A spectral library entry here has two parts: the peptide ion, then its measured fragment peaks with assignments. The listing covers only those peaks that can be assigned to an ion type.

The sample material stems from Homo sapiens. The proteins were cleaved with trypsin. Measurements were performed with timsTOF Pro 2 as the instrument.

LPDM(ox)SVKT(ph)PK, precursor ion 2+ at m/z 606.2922
244.17	10	y2
327.21	25	y3-H3PO4
394.72	6	y7-H3PO4 2+
425.19	12	y3
473.21	9	b4
553.28	7	y4
641.29	9	b6-H2O
659.29	7	b6
739.38	9	y6
787.40	46	b7
869.38	6	y7-NH3
870.43	34	b8-H3PO4
886.42	19	y7
984.43	26	y8-NH3
1001.46	16	y8
1098.48	100	y9
Certainty: secure